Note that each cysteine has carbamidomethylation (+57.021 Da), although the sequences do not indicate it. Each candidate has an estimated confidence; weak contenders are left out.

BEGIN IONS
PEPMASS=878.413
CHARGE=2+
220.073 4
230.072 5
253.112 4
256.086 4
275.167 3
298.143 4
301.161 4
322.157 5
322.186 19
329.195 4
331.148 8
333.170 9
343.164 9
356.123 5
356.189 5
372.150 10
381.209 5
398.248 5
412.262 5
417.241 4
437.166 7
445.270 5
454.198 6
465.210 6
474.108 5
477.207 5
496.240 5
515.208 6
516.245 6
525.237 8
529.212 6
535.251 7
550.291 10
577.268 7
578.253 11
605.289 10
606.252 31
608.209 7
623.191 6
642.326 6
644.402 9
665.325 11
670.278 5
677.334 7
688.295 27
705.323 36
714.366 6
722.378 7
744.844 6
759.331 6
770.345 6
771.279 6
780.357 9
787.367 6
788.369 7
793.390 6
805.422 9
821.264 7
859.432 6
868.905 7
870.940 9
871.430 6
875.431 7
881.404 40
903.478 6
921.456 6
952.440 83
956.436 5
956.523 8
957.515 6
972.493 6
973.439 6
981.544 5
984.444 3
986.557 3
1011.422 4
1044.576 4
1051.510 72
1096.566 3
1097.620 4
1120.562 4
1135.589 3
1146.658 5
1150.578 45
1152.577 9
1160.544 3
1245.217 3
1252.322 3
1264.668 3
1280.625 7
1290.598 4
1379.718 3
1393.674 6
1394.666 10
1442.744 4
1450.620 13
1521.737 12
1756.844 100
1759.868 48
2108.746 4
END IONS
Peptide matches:
1) AM[Oxidation]KEAVSAASEDDIFR	0.98
Calculated monoisotopic mass: 1754.8145 Da
Matched intensity: 22%
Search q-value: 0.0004
From protein: Voltage-dependent L-type calcium channel subunit alpha-1C (CACNA1C, Q13936)
Protein's organism: Homo sapiens
Annotated peaks: 952.440 [y8]; 881.404 [y7]; 705.323 [y13 2+]; 322.186 [y2]; 665.325 [y5]; 605.289 [y11 2+]; 550.291 [y4]; 875.431 [b9]; 1280.625 [y12]; 787.367 [b8-NH3]

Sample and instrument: Species: Homo sapiens. Protease for the digest: trypsin. Which instrument? timsTOF Pro. Fragment m/z values are singly charged equivalents where a charge could be assigned, and as recorded otherwise.